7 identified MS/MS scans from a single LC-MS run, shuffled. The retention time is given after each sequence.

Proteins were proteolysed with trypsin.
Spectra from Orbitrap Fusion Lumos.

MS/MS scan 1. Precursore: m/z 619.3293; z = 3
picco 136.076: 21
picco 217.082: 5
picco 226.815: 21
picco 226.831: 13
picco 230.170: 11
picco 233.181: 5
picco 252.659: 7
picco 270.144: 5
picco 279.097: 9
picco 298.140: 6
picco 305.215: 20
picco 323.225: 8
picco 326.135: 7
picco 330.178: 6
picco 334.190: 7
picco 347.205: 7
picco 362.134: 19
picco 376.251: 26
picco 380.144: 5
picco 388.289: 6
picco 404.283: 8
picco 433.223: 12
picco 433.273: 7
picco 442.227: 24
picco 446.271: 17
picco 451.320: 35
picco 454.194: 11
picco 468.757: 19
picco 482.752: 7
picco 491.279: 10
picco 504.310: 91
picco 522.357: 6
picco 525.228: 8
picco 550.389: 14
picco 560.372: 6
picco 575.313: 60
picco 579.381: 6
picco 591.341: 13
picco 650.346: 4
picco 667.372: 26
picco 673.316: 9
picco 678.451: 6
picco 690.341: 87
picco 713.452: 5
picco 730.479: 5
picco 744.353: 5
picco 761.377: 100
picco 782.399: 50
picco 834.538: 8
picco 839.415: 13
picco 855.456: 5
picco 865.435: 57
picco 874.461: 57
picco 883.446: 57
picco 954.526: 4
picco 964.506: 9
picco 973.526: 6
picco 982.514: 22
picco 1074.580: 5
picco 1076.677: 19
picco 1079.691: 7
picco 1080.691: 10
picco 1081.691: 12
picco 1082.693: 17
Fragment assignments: 347.205 y3 +TAR; 446.271 y4 +V; 575.313 y5 +E; 690.341 y6 +N[+0.9840]; 761.377 y7 +A; 874.461 y8 +L; 973.526 y9 +V; 1074.580 y10 +T; 376.251 b1 +[+304.2071]-A; 504.310 b2 +Q; 667.372 b3 +Y; 782.399 b4 +D; 883.446 b5 +T; 982.514 b6 +V; 330.178 y3-17; 673.316 y6-17; 744.353 y7-17; 650.346 b3-17; 865.435 b5-18; 964.506 b6-18; 855.456 a5; 954.526 a6; 217.082 internal DT; 279.097 internal YD; 362.134 internal YDT-18; 380.144 internal YDT; 136.076 Imm-Y; 305.215 intact tag
Top hit: [+304.2071]-AQYDTVLAN[+0.9840]EVTAR (confidence 99%)
tR = 58.0 min

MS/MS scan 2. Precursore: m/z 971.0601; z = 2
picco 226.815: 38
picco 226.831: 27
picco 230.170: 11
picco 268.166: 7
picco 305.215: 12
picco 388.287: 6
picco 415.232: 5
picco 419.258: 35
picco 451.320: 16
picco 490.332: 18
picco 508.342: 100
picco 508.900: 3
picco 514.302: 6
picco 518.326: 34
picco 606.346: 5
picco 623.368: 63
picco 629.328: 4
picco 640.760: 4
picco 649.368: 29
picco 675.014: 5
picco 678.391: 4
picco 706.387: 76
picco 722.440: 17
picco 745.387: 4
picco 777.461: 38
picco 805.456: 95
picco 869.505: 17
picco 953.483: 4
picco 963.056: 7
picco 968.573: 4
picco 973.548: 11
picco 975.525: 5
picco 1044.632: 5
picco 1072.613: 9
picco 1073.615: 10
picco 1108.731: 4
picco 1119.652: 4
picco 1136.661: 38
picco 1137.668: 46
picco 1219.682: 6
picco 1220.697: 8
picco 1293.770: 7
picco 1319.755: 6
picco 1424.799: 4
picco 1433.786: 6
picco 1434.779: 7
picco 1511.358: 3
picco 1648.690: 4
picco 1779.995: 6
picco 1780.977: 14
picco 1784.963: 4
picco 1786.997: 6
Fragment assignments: 451.320 y1 +K[+304.2071]; 508.342 y2 +G; 623.368 y3 +N[+0.9840]; 722.440 y4 +V; 869.505 y5 +F; 968.573 y6 +V; 1136.661 y8 +PA; 419.258 b1 +[+304.2071]-N; 518.326 b2 +V; 649.368 b3 +M; 706.387 b4 +G; 805.456 b5 +V; 973.548 b7 +PA; 1072.613 b8 +V; 1219.682 b9 +F; 1433.786 b11 +VN[+0.9840]; 606.346 y3-17; 490.332 a2; 678.391 a4; 777.461 a5; 268.166 internal VPA; 415.232 internal PAVF; 514.302 internal PAVFV; 629.328 internal PAVFVN[+0.9840]; 305.215 intact tag; 1073.615 b8 13C; 1137.668 y8 13C; 1434.779 b11 13C
Top hit: [+304.2071]-NVMGVPAVFVN[+0.9840]GK[+304.2071] (confidence 99%)
tR = 82.0 min

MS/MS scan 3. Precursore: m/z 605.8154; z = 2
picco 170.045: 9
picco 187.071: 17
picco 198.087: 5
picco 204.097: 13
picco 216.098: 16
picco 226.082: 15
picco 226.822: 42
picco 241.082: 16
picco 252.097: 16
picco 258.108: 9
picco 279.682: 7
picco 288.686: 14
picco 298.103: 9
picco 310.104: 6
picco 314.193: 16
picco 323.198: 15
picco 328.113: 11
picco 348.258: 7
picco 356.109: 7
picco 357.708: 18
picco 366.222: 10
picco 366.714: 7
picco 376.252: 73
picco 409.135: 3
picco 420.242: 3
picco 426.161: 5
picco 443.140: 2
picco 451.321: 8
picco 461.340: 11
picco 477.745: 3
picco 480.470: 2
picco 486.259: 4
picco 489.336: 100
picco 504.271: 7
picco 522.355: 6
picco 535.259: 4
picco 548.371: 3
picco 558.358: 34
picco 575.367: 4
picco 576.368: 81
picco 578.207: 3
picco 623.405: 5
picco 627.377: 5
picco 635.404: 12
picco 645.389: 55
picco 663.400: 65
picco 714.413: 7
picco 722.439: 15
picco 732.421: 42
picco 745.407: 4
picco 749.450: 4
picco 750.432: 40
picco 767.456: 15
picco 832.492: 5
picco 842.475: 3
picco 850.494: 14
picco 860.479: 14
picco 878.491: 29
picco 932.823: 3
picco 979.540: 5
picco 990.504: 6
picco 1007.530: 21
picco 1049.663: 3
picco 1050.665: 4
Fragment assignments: 204.097 y2 +NA; 376.252 b1 +[+304.2071]-A; 489.336 b2 +I; 576.368 b3 +S; 663.400 b4 +S; 750.432 b5 +S; 878.491 b6 +Q; 1007.530 b7 +E; 187.071 y2-17; 558.358 b3-18; 645.389 b4-18; 732.421 b5-18; 860.479 b6-18; 990.504 b7-17; 348.258 a1; 461.340 a2; 548.371 a3; 635.404 a4; 722.439 a5; 850.494 a6; 979.540 a7; 198.087 internal SQ-18; 216.098 internal SQ; 258.108 internal QE
Top hit: [+304.2071]-AISSSQENA (confidence 99%)
tR = 35.5 min

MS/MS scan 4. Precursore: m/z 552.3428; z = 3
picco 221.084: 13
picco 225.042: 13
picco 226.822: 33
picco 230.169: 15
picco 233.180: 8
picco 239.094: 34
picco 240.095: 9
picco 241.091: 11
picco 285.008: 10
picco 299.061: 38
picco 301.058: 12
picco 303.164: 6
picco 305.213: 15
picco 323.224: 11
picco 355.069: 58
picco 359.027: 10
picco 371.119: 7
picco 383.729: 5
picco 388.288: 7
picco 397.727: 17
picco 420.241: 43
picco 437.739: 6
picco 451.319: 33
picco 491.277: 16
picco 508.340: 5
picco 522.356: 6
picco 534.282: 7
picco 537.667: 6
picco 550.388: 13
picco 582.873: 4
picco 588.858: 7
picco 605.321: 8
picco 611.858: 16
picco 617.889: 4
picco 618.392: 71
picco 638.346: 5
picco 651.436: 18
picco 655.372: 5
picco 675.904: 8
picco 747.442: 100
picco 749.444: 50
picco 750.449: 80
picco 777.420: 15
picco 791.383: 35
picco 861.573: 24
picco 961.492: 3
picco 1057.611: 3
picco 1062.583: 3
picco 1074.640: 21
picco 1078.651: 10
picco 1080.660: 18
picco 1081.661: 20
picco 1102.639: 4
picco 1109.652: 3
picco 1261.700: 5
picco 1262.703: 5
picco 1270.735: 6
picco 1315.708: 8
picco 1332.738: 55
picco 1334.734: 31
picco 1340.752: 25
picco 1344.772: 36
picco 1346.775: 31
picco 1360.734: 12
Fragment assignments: 451.319 y1 +K[+304.2071]; 550.388 y2 +V; 651.436 y3 +T; 861.573 y5 +PL; 582.873 y7(2+) +FR; 618.392 y8(2+) +A; 420.241 b1 +[+304.2071]-N[+0.9840]; 491.277 b2 +A; 638.346 b3 +F; 397.727 b4(2+) +R; 777.420 b4-17; 437.739 b5-17(2+); 305.213 intact tag
Top hit: [+304.2071]-N[+0.9840]AFRPLTVK[+304.2071] (confidence 99%)
tR = 63.5 min

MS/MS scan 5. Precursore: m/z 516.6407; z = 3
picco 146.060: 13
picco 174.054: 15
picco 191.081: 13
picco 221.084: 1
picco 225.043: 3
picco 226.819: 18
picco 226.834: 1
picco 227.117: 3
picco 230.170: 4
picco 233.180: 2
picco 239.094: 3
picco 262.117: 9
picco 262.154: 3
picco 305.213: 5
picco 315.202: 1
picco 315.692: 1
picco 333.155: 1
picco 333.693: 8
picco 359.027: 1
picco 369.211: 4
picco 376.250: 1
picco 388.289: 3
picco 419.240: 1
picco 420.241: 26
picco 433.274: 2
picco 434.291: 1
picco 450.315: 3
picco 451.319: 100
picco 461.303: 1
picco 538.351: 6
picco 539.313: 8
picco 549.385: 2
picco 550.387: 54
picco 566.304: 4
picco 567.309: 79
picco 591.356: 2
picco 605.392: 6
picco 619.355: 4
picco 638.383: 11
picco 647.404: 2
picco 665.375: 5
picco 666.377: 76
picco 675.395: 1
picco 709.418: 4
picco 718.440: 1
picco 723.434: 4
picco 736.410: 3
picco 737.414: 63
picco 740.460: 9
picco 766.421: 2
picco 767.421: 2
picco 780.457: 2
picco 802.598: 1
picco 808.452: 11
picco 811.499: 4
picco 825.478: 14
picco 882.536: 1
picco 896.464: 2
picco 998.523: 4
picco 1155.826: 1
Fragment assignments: 451.319 y1 +K[+304.2071]; 550.387 y2 +V; 740.460 y3 +W[+3.9949]; 811.499 y4 +A; 882.536 y5 +A; 420.241 b1 +[+304.2071]-D; 567.309 b2 +F; 666.377 b3 +V; 737.414 b4 +A; 808.452 b5 +A; 998.523 b6 +W[+3.9949]; 434.291 y1-17; 723.434 y3-17; 539.313 a2; 638.383 a3; 709.418 a4; 780.457 a5; 262.117 internal AW[+3.9949]; 333.155 internal AAW[+3.9949]; 305.213 intact tag
Top hit: [+304.2071]-DFVAAW[+3.9949]VK[+304.2071] (confidence 90%)
tR = 80.2 min

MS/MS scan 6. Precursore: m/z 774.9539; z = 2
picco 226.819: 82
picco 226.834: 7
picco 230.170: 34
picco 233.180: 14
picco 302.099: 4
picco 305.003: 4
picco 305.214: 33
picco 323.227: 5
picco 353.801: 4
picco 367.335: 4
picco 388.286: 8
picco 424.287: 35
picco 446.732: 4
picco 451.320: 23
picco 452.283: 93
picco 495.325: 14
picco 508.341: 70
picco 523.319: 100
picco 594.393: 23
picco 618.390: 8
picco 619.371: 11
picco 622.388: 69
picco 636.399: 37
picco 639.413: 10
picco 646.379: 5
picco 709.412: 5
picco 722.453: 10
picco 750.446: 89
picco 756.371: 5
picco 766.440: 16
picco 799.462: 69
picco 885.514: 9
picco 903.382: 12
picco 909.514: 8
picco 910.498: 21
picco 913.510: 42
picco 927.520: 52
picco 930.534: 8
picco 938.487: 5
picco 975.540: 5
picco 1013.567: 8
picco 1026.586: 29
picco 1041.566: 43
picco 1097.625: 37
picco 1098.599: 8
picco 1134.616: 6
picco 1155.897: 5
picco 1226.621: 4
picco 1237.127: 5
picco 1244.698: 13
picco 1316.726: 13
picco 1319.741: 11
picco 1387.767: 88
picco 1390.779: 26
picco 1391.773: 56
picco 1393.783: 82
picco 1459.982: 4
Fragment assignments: 451.320 y1 +K[+304.2071]; 508.341 y2 +G; 636.399 y3 +Q; 799.462 y4 +Y; 927.520 y5 +Q; 1026.586 y6 +V; 1097.625 y7 +A; 452.283 b1 +[+304.2071]-F; 523.319 b2 +A; 622.388 b3 +V; 750.446 b4 +Q; 913.510 b5 +Y; 1041.566 b6 +Q; 1098.599 b7 +G; 618.390 y3-18; 619.371 y3-17; 910.498 y5-17; 424.287 a1; 495.325 a2; 594.393 a3; 722.453 a4; 885.514 a5; 1013.567 a6; 766.440 precursor-17(2+); 305.214 intact tag
Top hit: [+304.2071]-FAVQYQGK[+304.2071] (confidence 99%)
tR = 60.0 min

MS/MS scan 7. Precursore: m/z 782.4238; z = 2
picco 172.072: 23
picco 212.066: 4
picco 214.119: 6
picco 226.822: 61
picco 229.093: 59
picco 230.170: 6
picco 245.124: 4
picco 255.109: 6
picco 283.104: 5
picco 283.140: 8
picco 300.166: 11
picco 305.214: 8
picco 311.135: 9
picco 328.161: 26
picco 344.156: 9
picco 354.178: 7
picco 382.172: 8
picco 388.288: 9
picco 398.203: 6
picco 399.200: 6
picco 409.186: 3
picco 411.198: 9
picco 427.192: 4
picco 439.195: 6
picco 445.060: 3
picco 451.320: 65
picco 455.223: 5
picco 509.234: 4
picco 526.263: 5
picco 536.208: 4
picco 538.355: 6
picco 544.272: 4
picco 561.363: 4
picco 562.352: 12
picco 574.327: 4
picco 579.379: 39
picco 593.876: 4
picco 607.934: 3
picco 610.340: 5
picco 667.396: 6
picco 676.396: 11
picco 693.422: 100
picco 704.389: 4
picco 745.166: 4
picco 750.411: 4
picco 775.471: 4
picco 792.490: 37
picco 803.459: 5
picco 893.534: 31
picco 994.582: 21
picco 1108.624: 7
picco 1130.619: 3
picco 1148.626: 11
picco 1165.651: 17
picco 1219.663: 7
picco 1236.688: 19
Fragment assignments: 451.320 y1 +K[+304.2071]; 579.379 y2 +Q; 693.422 y3 +N; 792.490 y4 +V; 893.534 y5 +T; 994.582 y6 +T; 1108.624 y7 +N; 1165.651 y8 +G; 1236.688 y9 +A; 172.072 b2 +NG; 229.093 b3 +G; 328.161 b4 +V; 399.200 b5 +A; 562.352 y2-17; 676.396 y3-17; 1148.626 y8-17; 574.327 y8-18(2+); 1219.663 y9-17; 610.340 y9-17(2+); 212.066 b3-17; 311.135 b4-17; 382.172 b5-17; 439.195 b6-17; 300.166 a4; 214.119 internal VN; 344.156 internal AGNT; 305.214 intact tag
Top hit: NGGVAGNTTVNQK[+304.2071] (confidence 99%)
tR = 31.8 min